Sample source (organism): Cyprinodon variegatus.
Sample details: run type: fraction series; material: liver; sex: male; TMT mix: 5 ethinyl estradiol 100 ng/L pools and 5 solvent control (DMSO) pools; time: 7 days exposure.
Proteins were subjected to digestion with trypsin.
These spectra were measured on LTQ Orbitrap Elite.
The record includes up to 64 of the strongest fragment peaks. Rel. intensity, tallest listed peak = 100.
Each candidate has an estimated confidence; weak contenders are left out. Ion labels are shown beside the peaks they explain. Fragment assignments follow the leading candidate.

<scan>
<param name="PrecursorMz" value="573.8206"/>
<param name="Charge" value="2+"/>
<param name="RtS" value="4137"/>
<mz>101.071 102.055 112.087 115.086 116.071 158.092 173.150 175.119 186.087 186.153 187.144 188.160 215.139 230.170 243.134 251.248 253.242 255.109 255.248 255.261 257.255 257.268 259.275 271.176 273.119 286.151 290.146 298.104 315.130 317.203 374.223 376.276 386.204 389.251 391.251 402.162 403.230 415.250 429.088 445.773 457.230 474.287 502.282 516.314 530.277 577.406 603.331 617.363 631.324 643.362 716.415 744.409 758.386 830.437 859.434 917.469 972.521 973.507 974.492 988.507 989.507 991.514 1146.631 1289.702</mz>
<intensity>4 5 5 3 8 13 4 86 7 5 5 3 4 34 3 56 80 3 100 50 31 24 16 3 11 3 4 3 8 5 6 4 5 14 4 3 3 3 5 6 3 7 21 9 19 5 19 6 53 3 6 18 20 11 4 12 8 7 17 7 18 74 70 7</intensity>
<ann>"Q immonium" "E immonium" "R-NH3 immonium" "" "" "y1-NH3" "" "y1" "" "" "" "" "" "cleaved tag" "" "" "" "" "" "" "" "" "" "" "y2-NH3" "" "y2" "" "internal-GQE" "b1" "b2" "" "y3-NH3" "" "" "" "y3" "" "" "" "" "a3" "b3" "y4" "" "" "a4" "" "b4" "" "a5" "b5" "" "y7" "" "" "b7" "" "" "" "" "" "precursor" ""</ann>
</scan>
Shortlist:
  (+229.16)-SGQELLDR, confident, 99%
Molecular formula: C45[13C]4H84N13[15N]O17
Precursor mass error: +2.0 ppm
Explained intensity: 39%
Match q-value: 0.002
Source protein: Spectrin alpha, non-erythrocytic 1 (A0A3Q2CL27)
Species: Cyprinodon variegatus
Precursor neutral mass: 1145.627 Da